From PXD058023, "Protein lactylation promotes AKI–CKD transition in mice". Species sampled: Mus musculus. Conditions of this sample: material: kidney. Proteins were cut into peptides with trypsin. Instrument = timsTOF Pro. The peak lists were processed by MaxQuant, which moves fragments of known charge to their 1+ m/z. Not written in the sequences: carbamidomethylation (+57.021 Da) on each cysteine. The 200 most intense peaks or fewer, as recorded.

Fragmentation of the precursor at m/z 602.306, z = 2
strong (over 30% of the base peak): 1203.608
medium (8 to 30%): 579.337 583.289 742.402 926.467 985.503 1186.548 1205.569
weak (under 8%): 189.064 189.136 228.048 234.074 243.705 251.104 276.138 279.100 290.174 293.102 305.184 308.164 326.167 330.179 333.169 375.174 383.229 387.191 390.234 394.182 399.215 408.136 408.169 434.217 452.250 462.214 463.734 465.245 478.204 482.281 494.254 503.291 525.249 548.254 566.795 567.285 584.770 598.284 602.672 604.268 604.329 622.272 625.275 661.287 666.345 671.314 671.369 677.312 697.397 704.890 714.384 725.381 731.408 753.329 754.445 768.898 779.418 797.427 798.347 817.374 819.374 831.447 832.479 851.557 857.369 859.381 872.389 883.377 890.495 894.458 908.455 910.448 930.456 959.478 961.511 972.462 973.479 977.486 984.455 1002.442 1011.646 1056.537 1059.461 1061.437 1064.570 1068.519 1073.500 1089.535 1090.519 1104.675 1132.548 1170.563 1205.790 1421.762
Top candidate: AFGWYPHLGR
Estimated probability: 99%
From protein: Lactadherin (Mfge8, P21956); Location: 337-346; Measured neutral mass: 1202.597 Da
Identified fragments:
482.281 → y4+
579.337 → y5+ +P
290.174 → y5++
742.402 → y6+ +Y
985.503 → y8+ +GW
1132.548 → y9+ +F
566.795 → y9++
276.138 → b3+ +AFG
462.214 → b4+ +W
625.275 → b5+ +Y
859.381 → b7+ +PH
972.462 → b8+ +L
725.381 → y6-NH3+
434.217 → a4+
1203.608 → parent+